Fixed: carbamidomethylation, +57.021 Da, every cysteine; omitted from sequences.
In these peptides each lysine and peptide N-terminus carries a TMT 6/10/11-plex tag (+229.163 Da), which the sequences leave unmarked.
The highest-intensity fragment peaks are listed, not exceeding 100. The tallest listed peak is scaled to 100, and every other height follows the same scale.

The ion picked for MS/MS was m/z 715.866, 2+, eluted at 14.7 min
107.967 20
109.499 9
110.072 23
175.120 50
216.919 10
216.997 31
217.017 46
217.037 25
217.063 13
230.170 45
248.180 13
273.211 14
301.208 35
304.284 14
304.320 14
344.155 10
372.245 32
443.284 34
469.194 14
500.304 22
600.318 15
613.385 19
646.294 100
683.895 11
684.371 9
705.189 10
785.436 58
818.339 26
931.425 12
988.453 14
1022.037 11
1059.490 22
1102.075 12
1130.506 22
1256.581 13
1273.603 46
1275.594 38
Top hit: AAAGLGDGGGGGGER, probability 99%
Modified residues: only the fixed ones | Formula: C54[13C]4H96N19[15N]O22 | Theoretical neutral mass: 1429.7113 Da | Bonds covered: 7 of 14 | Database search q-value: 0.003 | From protein: RUN and FYVE domain-containing protein 1 (Rufy1, F1LR42) | Measured neutral mass: 1429.717 Da | Order taken from the database: G6-D7, G8-E14
Assignments: {"y8": 646.294, "b7": 785.436, "y1": 175.120, "tag ion": 230.170, "b1": 301.208, "b3": 443.284, "b2": 372.245, "y10": 818.339, "y13": 1059.490, "y14": 1130.506, "b4": 500.304, "b5": 613.385, "a1": 273.211, "y12": 988.453, "y11": 931.425, "y3-NH3": 344.155}

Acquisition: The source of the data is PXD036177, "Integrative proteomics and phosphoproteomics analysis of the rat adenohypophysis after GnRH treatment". The sample was sourced from Rattus norvegicus. Conditions of this sample: material: adenohypophysis; multiplexed conditions: negative control and GnRH (gonadorelin) treated. The sample was digested using trypsin. Acquisition details: instrument Q Exactive HF, fragmentation HCD.